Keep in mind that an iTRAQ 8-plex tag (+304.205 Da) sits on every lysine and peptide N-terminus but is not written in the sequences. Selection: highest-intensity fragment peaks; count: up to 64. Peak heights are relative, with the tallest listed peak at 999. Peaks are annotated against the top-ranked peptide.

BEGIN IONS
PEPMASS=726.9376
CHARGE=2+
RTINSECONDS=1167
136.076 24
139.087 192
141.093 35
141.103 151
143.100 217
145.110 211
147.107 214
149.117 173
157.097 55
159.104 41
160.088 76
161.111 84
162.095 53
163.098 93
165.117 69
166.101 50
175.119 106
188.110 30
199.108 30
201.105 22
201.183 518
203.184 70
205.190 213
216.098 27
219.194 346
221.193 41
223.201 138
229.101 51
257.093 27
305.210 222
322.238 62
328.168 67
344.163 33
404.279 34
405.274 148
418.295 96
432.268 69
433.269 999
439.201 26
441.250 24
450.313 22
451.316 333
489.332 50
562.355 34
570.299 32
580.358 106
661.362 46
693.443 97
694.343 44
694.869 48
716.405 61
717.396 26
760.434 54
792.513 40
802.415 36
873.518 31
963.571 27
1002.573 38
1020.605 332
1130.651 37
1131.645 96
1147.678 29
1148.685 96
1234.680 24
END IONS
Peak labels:
305.210  cleaved tag
328.168  int(PMV)
405.274  a1+
433.269  b1+
441.250  int(PMVL)
451.316  y1+
562.355  y2-H2O+
580.358  y2+
661.362  b3+
693.443  y3+
760.434  b4+
792.513  y4+
873.518  b5+
1002.573  b6+
1020.605  y6+
Candidate: QPMVLEK
Reliability: near certain, 99%
Precursor mass error: -1.7 ppm
Share of listed intensity explained: 37%
Bond coverage: 5 of 6
Protein's organism: Acanthochromis polyacanthus
Precursor neutral mass: 1451.861 Da
Residues the ladder does not order: P2-M3

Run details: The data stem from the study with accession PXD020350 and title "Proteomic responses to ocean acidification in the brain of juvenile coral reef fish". Material from Acanthochromis polyacanthus was analysed. Experimental condition: material: whole brain; time: juvenile, 5 weeks old; extract: protein, tryptic peptides, SCX fractionated; mixed channels: control and elevated CO2 (short-term, long-term, inter-generational) for sensitive and tolerant parental phenotypes. Digestion protease: trypsin. Instrument of acquisition: Q Exactive HF.